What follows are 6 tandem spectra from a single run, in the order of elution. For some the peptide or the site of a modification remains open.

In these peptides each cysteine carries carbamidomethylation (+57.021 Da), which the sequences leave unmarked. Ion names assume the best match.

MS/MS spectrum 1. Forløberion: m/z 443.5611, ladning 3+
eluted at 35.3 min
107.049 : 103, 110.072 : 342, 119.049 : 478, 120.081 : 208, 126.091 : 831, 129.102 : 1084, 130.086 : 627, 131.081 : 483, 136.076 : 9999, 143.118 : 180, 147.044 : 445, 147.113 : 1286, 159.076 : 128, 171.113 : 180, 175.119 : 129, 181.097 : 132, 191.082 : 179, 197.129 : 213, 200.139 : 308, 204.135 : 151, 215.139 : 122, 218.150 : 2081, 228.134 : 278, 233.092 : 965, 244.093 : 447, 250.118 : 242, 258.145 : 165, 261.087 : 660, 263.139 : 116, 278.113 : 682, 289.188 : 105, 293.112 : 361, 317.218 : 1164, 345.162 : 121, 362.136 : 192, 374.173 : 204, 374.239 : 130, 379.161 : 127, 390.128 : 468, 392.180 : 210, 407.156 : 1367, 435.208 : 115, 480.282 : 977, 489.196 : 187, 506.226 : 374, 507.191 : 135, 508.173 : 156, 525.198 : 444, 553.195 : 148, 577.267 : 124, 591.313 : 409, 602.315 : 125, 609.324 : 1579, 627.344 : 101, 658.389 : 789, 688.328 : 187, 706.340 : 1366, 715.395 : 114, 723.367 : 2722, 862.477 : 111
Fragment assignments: 218.15 [y2] | 147.11 [y1] | 129.10 [y1-H2O] | 130.09 [y1-NH3] | 131.08 [a2] | 110.07 [imm(H)] | 200.14 [y2-H2O] | 120.08 [imm(F)] | 159.08 [b2] | 862.48 [y9] | 289.19 [y3]
Peptide call: SAGNHAQGVAFAAK 75%; another sequence or form 25%

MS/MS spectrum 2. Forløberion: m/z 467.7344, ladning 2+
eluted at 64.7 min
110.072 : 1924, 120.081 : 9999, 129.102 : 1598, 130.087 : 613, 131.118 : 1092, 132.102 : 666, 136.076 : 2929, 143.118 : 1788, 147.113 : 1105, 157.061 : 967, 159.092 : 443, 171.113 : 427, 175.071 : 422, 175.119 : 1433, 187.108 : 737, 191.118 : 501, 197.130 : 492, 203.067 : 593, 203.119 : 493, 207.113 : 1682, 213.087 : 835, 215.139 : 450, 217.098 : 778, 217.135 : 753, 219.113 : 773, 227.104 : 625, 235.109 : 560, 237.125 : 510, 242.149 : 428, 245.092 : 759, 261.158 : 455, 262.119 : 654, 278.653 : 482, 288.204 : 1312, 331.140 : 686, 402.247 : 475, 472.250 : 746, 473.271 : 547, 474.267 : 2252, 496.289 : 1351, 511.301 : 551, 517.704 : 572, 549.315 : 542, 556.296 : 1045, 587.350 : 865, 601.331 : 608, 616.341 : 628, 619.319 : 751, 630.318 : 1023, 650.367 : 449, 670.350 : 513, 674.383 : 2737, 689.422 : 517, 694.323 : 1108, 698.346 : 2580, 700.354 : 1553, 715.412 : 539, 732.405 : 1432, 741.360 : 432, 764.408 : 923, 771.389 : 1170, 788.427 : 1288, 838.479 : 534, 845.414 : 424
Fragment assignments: 120.08 [imm(F)] | 698.35 [b6] | 732.41 [y6] | 496.29 [int. LRPE] | 219.11 [y2-H2O] | 619.32 [y5] | 472.25 [b4] | 203.07 [b2] | 670.35 [a6] | 237.13 [y2] | 845.41 [b7] | 175.07 [a2]
Peptide call: SDLRPEFA 75%; another sequence or form 25%

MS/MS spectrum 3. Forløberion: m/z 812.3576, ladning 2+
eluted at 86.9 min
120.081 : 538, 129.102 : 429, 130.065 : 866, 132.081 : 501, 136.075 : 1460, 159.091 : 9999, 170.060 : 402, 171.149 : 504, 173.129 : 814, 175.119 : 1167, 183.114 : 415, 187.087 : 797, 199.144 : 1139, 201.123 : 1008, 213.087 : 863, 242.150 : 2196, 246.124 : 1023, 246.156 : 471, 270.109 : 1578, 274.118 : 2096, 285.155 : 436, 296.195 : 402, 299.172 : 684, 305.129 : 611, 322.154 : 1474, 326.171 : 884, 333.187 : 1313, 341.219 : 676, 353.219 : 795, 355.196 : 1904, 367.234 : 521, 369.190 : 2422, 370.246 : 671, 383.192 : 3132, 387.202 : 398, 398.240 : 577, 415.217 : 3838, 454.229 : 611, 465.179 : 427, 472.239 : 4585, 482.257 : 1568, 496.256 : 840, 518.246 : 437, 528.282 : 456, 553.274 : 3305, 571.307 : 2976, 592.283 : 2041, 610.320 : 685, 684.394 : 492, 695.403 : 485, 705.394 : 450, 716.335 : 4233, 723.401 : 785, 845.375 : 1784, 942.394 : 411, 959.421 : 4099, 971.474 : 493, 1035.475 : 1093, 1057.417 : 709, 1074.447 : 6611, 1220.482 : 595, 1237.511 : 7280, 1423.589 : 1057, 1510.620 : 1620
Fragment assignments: 159.09 [imm(W)] | 1237.51 [y10] | 1074.45 [y9] | 716.34 [y6] | 959.42 [y8] | 553.27 [y5] | 369.19 [b3-H2O] | 274.12 [int. SW] | 845.38 [y7] | 1510.62 [y12] | 136.08 [imm(Y)] | 333.19 [y3] | 175.12 [y1] | 1423.59 [y11] | 246.12 [int. SW-CO] | 201.12 [b2] | 173.13 [a2] | 1057.42 [y9-NH3] | 1220.48 [y10-NH3] | 246.16 [y2] | 465.18 [int. WYD] | 183.11 [b2-H2O] | 942.39 [y8-NH3] | 387.20 [b3]
Peptide call: ISWYDNEYGYSAR 99%
Specificity: one end was not made by the enzyme

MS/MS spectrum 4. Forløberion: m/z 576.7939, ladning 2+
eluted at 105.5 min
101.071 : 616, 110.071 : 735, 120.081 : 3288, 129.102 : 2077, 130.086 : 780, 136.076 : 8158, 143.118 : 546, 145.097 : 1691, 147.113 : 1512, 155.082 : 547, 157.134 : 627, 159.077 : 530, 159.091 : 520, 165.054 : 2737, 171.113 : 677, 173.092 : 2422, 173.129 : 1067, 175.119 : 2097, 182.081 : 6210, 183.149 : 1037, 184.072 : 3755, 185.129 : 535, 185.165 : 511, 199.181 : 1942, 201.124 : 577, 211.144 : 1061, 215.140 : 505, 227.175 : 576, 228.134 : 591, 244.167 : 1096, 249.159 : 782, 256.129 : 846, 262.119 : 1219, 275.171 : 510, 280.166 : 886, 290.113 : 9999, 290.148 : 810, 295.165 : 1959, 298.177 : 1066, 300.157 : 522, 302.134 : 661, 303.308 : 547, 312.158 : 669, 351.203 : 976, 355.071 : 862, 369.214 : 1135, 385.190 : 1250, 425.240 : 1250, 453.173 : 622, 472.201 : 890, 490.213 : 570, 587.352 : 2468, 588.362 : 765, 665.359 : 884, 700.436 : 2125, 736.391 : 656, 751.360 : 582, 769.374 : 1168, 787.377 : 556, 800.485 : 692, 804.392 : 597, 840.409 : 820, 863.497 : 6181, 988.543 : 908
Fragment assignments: 136.08 [imm(Y)] | 182.08 [y1] | 173.09 [b2] | 295.17 [y2] | 145.10 [a2] | 769.37 [b8-H2O] | 369.21 [int. PLSA] | 298.18 [int. PLS] | 472.20 [b5-H2O] | 280.17 [int. PLS-H2O] | 840.41 [b9-H2O] | 302.13 [b3] | 490.21 [b5] | 787.38 [b8] | 155.08 [b2-H2O]
Peptide call: TAESTPLSALY 99%
Species: Candida albicans
Specificity: one end was not made by the enzyme

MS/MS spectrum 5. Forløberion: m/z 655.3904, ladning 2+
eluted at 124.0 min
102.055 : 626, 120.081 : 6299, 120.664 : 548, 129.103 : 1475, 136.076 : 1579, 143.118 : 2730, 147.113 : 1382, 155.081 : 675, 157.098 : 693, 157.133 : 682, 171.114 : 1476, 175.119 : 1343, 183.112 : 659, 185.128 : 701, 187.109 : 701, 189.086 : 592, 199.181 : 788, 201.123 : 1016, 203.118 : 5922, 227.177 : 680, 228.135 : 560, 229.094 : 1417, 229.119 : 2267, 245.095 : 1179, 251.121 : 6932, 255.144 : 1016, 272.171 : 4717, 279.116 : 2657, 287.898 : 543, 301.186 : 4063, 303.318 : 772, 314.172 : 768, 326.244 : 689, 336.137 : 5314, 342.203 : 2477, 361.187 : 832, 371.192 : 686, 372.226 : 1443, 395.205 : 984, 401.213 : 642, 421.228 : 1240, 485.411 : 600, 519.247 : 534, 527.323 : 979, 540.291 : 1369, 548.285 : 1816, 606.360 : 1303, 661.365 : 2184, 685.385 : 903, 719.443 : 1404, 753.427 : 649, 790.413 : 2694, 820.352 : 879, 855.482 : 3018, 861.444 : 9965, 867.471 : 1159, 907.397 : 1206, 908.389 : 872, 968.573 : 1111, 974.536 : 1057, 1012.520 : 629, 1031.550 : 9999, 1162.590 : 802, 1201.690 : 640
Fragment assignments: 301.19 [y3] | 855.48 [y9] | 342.20 [b3] | 229.12 [b2] | 129.10 [y1-H2O] | 372.23 [y4] | 147.11 [y1] | 968.57 [y10] | 201.12 [a2] | 685.39 [y7] | 187.11 [y2-NH3] | 102.06 [imm(E)]
Peptide call: IDILGLAELAPGK 99%

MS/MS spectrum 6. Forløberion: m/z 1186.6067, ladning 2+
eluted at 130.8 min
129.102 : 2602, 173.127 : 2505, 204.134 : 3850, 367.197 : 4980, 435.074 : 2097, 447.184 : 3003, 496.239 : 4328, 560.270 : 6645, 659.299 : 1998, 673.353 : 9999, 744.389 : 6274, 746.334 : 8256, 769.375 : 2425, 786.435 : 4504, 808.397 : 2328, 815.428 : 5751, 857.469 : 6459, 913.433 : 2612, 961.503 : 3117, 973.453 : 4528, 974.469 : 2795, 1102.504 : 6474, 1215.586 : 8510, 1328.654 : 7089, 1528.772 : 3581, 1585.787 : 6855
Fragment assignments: 1215.59 [y10] | 746.33 [y6] | 1102.50 [y9] | 367.20 [y3] | 973.45 [y8] | 496.24 [y4] | 204.13 [y2] | 1528.77 [y13] | 913.43 [b12-H2O] | 129.10 [y1-H2O] | 173.13 [a2] | 769.38 [b10-H2O] | 659.30 [y5]
Peptide call: SLGGGTGSGLGSLLLENLSYEYGK 90%
Specificity: one end was not made by the enzyme

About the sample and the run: Cleavage enzyme: trypsin. For these spectra the fragmentation method was HCD.